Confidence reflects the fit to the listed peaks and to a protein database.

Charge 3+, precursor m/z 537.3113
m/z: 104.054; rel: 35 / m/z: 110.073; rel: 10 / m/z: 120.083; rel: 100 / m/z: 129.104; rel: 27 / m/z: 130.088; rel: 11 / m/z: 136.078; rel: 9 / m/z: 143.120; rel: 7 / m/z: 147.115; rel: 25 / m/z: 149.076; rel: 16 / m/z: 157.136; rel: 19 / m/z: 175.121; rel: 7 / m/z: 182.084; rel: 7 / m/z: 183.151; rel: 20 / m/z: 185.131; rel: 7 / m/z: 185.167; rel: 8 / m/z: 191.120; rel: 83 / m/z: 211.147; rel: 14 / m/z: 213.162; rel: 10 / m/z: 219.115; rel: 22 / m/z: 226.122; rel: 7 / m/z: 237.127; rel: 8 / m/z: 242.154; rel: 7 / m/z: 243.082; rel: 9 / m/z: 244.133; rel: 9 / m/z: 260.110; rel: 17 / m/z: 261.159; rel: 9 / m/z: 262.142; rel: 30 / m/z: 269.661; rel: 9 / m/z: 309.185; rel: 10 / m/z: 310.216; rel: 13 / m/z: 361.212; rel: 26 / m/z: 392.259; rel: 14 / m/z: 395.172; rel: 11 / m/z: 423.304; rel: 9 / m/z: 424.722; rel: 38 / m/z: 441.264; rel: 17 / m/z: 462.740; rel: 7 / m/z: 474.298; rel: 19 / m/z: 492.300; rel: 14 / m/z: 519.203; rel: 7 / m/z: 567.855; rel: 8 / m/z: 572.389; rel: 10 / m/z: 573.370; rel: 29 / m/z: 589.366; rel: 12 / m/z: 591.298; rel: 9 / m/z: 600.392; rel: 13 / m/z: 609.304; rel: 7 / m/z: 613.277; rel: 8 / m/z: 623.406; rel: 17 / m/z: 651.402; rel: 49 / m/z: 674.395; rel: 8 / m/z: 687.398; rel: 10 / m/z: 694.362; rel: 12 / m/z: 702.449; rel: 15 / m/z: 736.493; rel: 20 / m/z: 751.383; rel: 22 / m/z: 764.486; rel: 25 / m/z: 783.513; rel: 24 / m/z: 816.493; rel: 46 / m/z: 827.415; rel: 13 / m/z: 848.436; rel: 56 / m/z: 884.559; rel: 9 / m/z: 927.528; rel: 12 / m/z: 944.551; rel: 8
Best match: AFEQHLTPIVIVN(deam)K
Chance of being right: 0.98
PTMs: deamidation on N13; Formula: C75H120N18O21; Error: +15.2 ppm; Share of listed intensity explained: 44%; Backbone bonds with an ion: 11 of 13; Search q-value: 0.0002; Order not fixed by the main ion series: A1-F2, E3-Q4
Assignments: 110.073 [immonium H], 120.083 [immonium F], 129.104 [y1-18], 130.088 [y1-17], 147.115 [y1], 191.120 [a2], 219.115 [b2], 244.133 [y2-18], 262.142 [y2], 310.216 [internal PIV], 361.212 [y3], 392.259 [y7(2+)], 395.172 [internal EQH], 423.304 [internal PIVI], 462.740 [b8(2+)], 474.298 [y4], 567.855 [y10(2+)], 573.370 [y5], 613.277 [b5], 687.398 [y12-18(2+)], 783.513 [y7], 827.415 [b7], 884.559 [y8]

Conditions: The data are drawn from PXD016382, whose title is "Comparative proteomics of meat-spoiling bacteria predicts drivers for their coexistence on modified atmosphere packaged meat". Sample details: material: bacterial cells; medium: meat simulation medium; time: exponential growth phase. Digested with trypsin. The instrument was Q Exactive HF-X, and the fragmentation method was HCD.